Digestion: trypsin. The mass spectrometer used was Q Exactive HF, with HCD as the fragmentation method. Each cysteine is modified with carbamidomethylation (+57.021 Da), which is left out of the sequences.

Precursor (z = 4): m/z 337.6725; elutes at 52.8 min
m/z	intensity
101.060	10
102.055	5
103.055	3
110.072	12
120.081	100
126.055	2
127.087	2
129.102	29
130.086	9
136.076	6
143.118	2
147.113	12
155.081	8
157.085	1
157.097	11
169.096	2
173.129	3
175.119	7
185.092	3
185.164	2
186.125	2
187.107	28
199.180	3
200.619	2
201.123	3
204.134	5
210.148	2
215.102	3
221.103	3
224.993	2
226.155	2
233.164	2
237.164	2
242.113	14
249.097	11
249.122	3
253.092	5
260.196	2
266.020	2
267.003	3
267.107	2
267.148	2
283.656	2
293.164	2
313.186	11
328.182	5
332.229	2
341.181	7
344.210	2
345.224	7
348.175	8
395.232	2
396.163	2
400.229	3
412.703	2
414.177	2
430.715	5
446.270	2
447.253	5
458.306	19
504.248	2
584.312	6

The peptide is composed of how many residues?
Its length is 12 residues.

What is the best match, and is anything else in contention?
#1 SPGVFFEHDKGK, high, 99%

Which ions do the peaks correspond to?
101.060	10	?
102.055	5	imm(E)
103.055	3	?
110.072	12	imm(H)
120.081	100	imm(F)
126.055	2	?
127.087	2	internal-PG-CO
129.102	29	y1-H2O
130.086	9	y1-NH3
136.076	6	?
143.118	2	?
147.113	12	y1
155.081	8	internal-PG
157.085	1	?
157.097	11	a2
169.096	2	?
173.129	3	?
175.119	7	?
185.092	3	b2
185.164	2	?
186.125	2	y2-H2O
187.107	28	y2-NH3
199.180	3	?
200.619	2	?
201.123	3	?
204.134	5	y2
210.148	2	?
215.102	3	?
221.103	3	?
224.993	2	?
226.155	2	?
233.164	2	?
237.164	2	?
242.113	14	b3
249.097	11	internal-EH-H2O
249.122	3	?
253.092	5	internal-HD
260.196	2	?
266.020	2	?
267.003	3	?
267.107	2	internal-EH
267.148	2	?
283.656	2	y5-H2O^2
293.164	2	?
313.186	11	a4
328.182	5	?
332.229	2	y3
341.181	7	b4
344.210	2	?
345.224	7	?
348.175	8	y6-H2O^2
395.232	2	?
396.163	2	internal-FEH-H2O
400.229	3	?
412.703	2	?
414.177	2	internal-FEH
430.715	5	y7^2
446.270	2	?
447.253	5	y4
458.306	19	?
504.248	2	y8^2
584.312	6	y5

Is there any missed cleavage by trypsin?
1 (after K10).